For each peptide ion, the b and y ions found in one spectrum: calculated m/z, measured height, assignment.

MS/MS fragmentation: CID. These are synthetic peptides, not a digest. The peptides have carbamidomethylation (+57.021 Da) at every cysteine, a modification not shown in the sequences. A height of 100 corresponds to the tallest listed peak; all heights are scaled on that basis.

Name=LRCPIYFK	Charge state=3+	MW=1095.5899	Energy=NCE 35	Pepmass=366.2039
mz,abundance,Ion
827.412,1,y6+
803.423,1,b6+
667.381,1,y5+
640.360,3,b5+
570.329,3,y4+
527.276,2,b4+
492.260,3,y7++
475.749,1,b7++
457.245,100,y3+
430.223,8,b3+
414.210,4,y6++
402.215,6,b6++
334.194,9,y5++
320.684,44,b5++
294.181,6,y2+
270.192,3,b2+
264.142,5,b4++
229.126,4,y3++
215.615,2,b3++
147.113,1,y1+

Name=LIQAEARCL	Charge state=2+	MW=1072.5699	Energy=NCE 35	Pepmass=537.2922
mz,abundance,Ion
960.493,1,y8+
942.483,4,b8+
847.409,78,y7+
782.452,29,b7+
719.350,69,y6+
648.313,37,y5+
626.351,13,b6+
555.314,14,b5+
519.271,42,y4+
480.750,11,y8++
471.745,56,b8++
448.234,26,y3+
426.271,16,b4+
424.208,100,y7++
391.730,1,b7++
360.179,1,y6++
355.234,36,b3+
324.660,1,y5++
292.133,19,y2+
260.139,1,y4++
227.175,23,b2+

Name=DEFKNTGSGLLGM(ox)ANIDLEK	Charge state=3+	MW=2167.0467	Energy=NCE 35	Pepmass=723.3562
mz,abundance,Ion
1437.668,1,b14+
1366.631,1,b13+
1289.677,1,y12+
1232.656,1,y11+
1219.595,3,b12+
1162.574,19,b11+
1119.571,13,y10+
1049.490,36,b10+
1011.478,42,b19++
1006.487,100,y9+
962.496,10,y18++
949.466,23,y8+
946.957,23,b18++
936.406,18,b9+
890.415,15,b17++
888.962,6,y17++
879.384,3,b8+
832.901,44,b16++
824.914,12,y16++
802.430,29,y7+
792.352,2,b7+
776.359,6,b15++
767.893,4,y15++
735.331,5,b6+
731.393,19,y6+
717.369,8,y14++
683.819,10,b13++
645.342,6,y12++
634.283,5,b5+
617.350,12,y5+
610.301,13,b12++
560.289,43,y10++
525.249,32,b10++
520.240,5,b4+
504.266,48,y4+
475.237,6,y8++
468.707,3,b9++
440.196,2,b8++
396.680,1,b7++
392.145,3,b3+
389.239,7,y3+
366.200,1,y6++
309.179,1,y5++
276.155,9,y2+
260.624,1,b4++
245.077,4,b2+

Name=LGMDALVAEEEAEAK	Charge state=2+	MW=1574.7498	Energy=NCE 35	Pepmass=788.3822
mz,abundance,Ion
1462.673,1,y14+
1429.651,3,b14+
1405.651,1,y13+
1358.614,6,b13+
1274.611,6,y12+
1229.572,5,b12+
1159.584,12,y11+
1158.535,4,b11+
1088.547,24,y10+
1029.492,4,b10+
975.463,68,y9+
900.450,6,b9+
876.395,100,y8+
805.357,27,y7+
771.407,12,b8+
731.840,1,y14++
703.329,2,y13++
700.370,28,b7+
676.315,14,y6+
601.301,17,b6+
580.296,1,y11++
547.272,5,y5+
544.777,1,y10++
488.235,8,y9++
488.217,8,b5+
418.230,6,y4+
417.180,7,b4+
403.182,1,y7++
347.193,3,y3+
302.153,1,b3+